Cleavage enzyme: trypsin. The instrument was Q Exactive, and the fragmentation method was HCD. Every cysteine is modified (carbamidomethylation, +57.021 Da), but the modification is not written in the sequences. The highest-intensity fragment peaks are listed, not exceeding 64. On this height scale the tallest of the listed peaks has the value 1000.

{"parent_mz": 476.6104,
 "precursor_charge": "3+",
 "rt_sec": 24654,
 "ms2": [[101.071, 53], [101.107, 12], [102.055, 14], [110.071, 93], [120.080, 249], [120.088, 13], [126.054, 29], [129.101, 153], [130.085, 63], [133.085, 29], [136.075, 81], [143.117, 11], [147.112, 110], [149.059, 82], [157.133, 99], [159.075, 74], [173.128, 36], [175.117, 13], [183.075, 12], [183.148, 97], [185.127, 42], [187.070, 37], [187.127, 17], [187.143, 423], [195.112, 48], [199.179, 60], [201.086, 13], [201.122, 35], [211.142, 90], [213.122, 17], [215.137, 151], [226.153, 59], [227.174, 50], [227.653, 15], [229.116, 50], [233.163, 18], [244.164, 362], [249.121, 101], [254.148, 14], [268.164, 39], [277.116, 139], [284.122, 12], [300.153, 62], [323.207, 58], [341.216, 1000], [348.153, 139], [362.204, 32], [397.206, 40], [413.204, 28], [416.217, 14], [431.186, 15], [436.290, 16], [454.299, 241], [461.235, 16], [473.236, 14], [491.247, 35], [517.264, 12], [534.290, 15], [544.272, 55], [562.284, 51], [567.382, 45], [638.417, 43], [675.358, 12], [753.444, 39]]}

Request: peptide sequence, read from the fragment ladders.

Taking the precursor at m/z 476.6104 with its charge of 3+, we get a neutral mass of 1426.809 Da.

With water plus a proton (19.018) as the starting point, the y ladder from the C-terminus reads:
y1 147.112: +128.094 = K
y2 244.164: +97.052 = P
y3 341.216: +97.052 = P
y4 454.299: +113.083 = L/I
y5 567.382: +113.083 = L/I
y6 638.417: +71.035 = A
y7 753.444: +115.027 = D
What is left from the last y ion to MH+: 674.37 = a gap, left open

From the N-terminus, the b series, with one proton (1.007) as its origin:
b2 215.137: +214.130 = a gap (could be L/I + T, in either order)
b3 362.204: +147.067 = F
b4 491.247: +129.043 = E
b5 562.284: +71.037 = A

Between the cleavages of b 562.284 and y 753.444, by the precursor mass: 113.10 = L/I

Partial sequence: [214.130]FEALDALLPPK. Mass does not tell L from I, so L stands for either.

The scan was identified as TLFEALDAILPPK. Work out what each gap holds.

214.130: TL, 214.132 by calculation
The peptide's calculated mass is 1426.807 Da.

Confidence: 0.99
Ions assigned: y_1 (147.112), y_2 (244.164), y_3 (341.216), y_4 (454.299), y_4 2+ (227.653), y_5 (567.382), y_6 (638.417), y_7 (753.444), b_2 (215.137), b_3 (362.204), b_4 (491.247), b_5 (562.284), y_1-H2O (129.101), y_1-NH3 (130.085), y_2-H2O (226.153), y_3-H2O (323.207), y_4-H2O (436.290), b_4-H2O (473.236), b_5-H2O (544.272), a_2 (187.143), a_5 (534.290), internal AL-CO (157.133), internal DA-CO (159.075), internal EA-H2O (183.075), internal LP-CO (183.148), internal AL (185.127), internal DA (187.070), internal PP (195.112), internal IL-CO (199.179), internal EA (201.086), internal LD-CO (201.122), internal LP (211.142), internal IL (227.174), internal LD (229.116), internal FE-CO (249.121), internal FE (277.116), internal ALD (300.153), internal FEA (348.153), internal LFEA (461.235), imm. K (101.107), imm. E (102.055), imm. F (120.080)